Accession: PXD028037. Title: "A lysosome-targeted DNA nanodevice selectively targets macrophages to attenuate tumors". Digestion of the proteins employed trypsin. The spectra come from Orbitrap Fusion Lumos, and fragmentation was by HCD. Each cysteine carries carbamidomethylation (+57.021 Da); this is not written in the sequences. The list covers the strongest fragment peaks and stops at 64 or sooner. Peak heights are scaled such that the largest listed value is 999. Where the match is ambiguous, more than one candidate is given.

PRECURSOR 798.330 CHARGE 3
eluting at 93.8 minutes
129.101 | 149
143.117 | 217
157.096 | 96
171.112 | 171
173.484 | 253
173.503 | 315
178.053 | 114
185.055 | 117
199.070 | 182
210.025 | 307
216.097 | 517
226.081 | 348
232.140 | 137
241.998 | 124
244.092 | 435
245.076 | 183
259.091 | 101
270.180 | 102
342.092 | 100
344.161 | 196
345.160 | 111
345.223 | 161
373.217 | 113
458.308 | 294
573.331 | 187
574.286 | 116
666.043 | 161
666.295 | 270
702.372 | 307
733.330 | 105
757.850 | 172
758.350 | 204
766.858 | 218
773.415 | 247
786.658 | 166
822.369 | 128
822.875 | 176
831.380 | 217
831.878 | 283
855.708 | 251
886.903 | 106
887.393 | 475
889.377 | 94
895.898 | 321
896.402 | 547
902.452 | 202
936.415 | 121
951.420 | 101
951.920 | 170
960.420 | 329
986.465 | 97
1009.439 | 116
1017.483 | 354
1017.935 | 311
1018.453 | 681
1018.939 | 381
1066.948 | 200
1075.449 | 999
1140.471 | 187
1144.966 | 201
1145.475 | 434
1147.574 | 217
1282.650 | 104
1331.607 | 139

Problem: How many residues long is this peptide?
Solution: Number of residues: 20.

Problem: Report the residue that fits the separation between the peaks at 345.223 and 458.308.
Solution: Taking the difference yields 113.085, in agreement with leucine or isoleucine (L/I), residue mass 113.084.

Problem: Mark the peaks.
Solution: y(2) +GR (232.140); y(3) +L (345.223); y(4) +L (458.308); y(5) +D (573.331); y(6) +E (702.372); y(7) +A (773.415); y(8) +E (902.452); y(9) +D (1017.483); y(13)(2+) (766.858); y(14)(2+) +E (831.380); y(15)(2+) +E (895.898); y(16)(2+) +E (960.420); y(17)(2+) +D (1017.935); y(18)(2+) +D (1075.449); b(2) +NE (244.092); y(13)-18(2+) (757.850); y(13)-17(2+) (758.350); y(14)-18(2+) (822.369); y(15)-18(2+) (886.903); y(15)-17(2+) (887.393); y(16)-18(2+) (951.420); b(2)-18 (226.081); b(3)-17 (342.092); a(2) (216.097); int(LG-28) (143.117); int(LG) (171.112); int(ED) (245.076); int(EE) (259.091); y(14)-18(2+) iso1 (822.875); y(14)(2+) iso1 (831.878); y(15)(2+) iso1 (896.402); y(16)-18(2+) iso1 (951.920)

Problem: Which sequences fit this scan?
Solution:
  NEDDEEEEEEKDEAEDLLGR (confidence 0.99)

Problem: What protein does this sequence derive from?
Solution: FACT complex subunit SPT16 (Supt16h, Q920B9), residues 434 to 453 (not unique: other genes encoding it, 1).

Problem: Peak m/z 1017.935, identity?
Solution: At m/z 1017.935: y(17)(2+), corresponding to the last 17 residues (DEEEEEEKDEAEDLLGR), charge 2+.